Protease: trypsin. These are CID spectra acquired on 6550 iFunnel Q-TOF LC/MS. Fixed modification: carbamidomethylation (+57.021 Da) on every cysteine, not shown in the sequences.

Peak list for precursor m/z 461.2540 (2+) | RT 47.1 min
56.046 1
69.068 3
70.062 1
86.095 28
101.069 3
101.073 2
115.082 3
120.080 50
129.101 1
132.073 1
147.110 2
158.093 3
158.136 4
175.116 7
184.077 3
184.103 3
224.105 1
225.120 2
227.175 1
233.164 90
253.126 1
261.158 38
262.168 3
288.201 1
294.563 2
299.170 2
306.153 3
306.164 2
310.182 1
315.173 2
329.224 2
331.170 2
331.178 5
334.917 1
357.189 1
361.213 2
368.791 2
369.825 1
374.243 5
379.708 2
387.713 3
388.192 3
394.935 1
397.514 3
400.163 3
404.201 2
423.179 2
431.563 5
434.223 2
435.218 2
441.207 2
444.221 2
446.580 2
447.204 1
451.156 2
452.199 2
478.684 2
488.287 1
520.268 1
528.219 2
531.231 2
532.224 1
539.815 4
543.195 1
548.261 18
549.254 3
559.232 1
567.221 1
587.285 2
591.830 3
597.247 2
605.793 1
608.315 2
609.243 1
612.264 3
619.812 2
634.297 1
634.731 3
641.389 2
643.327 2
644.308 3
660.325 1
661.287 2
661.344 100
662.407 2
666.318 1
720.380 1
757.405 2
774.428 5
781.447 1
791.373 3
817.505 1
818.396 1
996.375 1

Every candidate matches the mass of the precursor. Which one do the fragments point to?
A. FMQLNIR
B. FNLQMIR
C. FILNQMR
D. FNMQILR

C

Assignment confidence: 99%
Interpreted peaks: y1 (175.116); y2 (306.164); y3 (434.223); y4 (548.261); y5 (661.344); y5 2+ (331.178); y6 (774.428); y6 2+ (387.713); b2 (261.158); b3 (374.243); b4 (488.287); y1-NH3 (158.093); y4-NH3 (531.231); y5-NH3 (644.308); y6-NH3 (757.405); a2 (233.164); internal IL (227.175); imm L/I (86.095); imm Q (101.069); imm F (120.080)